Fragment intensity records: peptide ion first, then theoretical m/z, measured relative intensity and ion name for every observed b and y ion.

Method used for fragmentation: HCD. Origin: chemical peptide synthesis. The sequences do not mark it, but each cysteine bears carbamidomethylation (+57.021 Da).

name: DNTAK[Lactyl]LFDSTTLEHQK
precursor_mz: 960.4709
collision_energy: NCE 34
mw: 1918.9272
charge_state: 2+
mz: [147.113,230.077,275.171,331.125,402.162,412.230,541.273,602.278,603.293,654.357,715.362,755.405,856.452,943.484,1058.511,1205.580,1318.664,1518.780,1589.817]
intensity: [11,61,22,58,36,93,40,30,10,16,10,21,10,57,56,100,83,26,5]
annotation: ["y1","b2","y2","b3","b4","y3","y4","b5","y10^2","y5","b6","y6","y7","y8","y9","y10","y11","y12","y13"]

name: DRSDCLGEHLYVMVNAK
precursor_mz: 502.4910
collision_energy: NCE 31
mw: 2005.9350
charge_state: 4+
mz: [147.113,218.150,237.601,272.135,281.655,332.193,359.167,431.261,474.194,535.720,537.792,550.266,562.302,579.276,592.262,602.313,630.824,634.225,661.370,673.793,687.366,723.328,767.381,824.433,838.382,933.373,937.518]
intensity: [86,28,4,11,5,72,8,52,66,60,4,3,100,5,40,8,86,75,21,35,33,5,4,34,2,5,24]
annotation: ["y1","y2","b4^2","b2","y5^2","y3","b3","y4","b4","b9^2","y9^2","y14^3","y5","y15^3","b10^2","y10^2","y11^2","b5","y6","b11^2","y12^2","b12^2","y13^2","y7","b14^2","b8","y8"]

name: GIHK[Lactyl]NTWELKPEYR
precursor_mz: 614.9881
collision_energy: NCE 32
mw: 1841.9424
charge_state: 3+
mz: [171.113,175.119,282.642,308.172,338.182,346.690,362.193,403.232,508.288,564.278,622.331,668.338,692.373,723.378,768.396,805.457,836.926,909.458,934.499,1038.500,1151.584,1221.626,1279.679]
intensity: [13,53,8,32,58,5,1,7,11,100,7,7,39,17,18,30,10,2,21,14,6,1,3]
annotation: ["b2","y1","y4^2","b3","y2","y5^2","b6^2","y6^2","b4","y4","b5","y10^2","y5","b6","y11^2","y6","y12^2","b7","y7","b8","b9","y9","b10"]

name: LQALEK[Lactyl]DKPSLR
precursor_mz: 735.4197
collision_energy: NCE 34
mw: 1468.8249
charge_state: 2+
mz: [175.119,242.150,313.187,375.235,458.267,472.288,522.788,579.330,600.383,614.848,678.878,715.410,915.526,1044.568,1157.652,1228.690]
intensity: [25,76,73,9,6,66,8,15,60,31,14,30,48,77,51,100]
annotation: ["y1","b2","b3","y3","y7^2","y4","y8^2","y9^2","y5","y10^2","y11^2","y6","y7","y8","y9","y10"]

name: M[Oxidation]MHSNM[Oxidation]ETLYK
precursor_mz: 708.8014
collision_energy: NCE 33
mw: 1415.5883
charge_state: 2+
mz: [147.113,310.176,382.630,416.142,423.260,497.675,503.174,524.308,569.763,914.429,994.343,1001.461,1107.427,1138.520]
intensity: [99,100,10,27,24,11,9,24,53,14,26,37,18,20]
annotation: ["y1","y2","b6^2","b3","y3","b8^2","b4","y4","y9^2","y7","b8","y8","b9","y9"]

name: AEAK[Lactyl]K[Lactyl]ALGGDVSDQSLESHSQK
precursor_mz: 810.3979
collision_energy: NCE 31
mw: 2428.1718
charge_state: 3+
mz: [138.089,147.113,201.087,272.124,275.171,362.203,414.714,428.742,457.253,458.230,472.240,499.262,543.277,579.773,586.294,623.289,672.356,715.337,730.337,743.393,757.870,758.847,787.358,801.386,828.421,843.900,856.477,879.419,913.499,915.453,965.966,970.520,979.477,1043.512,1079.535,1158.539,1245.571,1271.648,1344.639,1516.687,1573.709]
intensity: [2,50,100,17,17,32,3,7,2,7,54,11,10,12,80,17,24,40,3,5,7,13,42,64,27,40,21,66,6,71,2,12,24,35,10,10,41,4,5,11,28]
annotation: ["y2^2","y1","b2","b3","y2","y3","y7^2","b7^2","b8^2","y8^2","b4","y4","b10^2","y10^2","y5","y11^2","b5","y6","y13^2","b6","b14^2","y14^2","y15^2","b15^2","y7","y16^2","b7","y17^2","b8","y8","b18^2","b9","y18^2","y9","y19^2","y10","y11","b12","y12","y14","y15"]

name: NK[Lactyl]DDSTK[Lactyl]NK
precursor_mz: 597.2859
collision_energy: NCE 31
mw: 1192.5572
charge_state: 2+
mz: [147.113,261.156,315.166,440.206,461.272,524.233,540.264,545.220,562.320,649.352,733.300,764.378,879.405,933.416,1079.521]
intensity: [32,30,70,6,19,6,13,6,14,20,4,42,100,2,7]
annotation: ["y1","y2","b2","y7^2","y3","b8^2","y8^2","b4","y4","y5","b6","y6","y7","b7","y8"]

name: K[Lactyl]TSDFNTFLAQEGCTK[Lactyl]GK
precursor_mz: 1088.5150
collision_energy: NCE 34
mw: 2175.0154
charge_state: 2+
mz: [147.113,204.134,302.171,389.203,404.250,504.230,505.298,651.298,722.350]
intensity: [11,35,100,28,52,50,59,14,25]
annotation: ["y1","y2","b2","b3","y3","b4","y4","b5","y6"]

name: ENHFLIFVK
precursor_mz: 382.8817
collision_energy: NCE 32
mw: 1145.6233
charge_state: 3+
mz: [147.113,197.128,246.181,253.670,321.156,381.152,383.747,393.250,452.276,506.334,509.298,528.220,619.418,641.304,754.388,766.486,901.457]
intensity: [51,6,29,1,1,6,100,52,1,16,1,10,2,8,2,1,1]
annotation: ["y1","y3^2","y2","y4^2","b5^2","b3","y6^2","y3","y7^2","y4","y8^2","b4","y5","b5","b6","y6","b7"]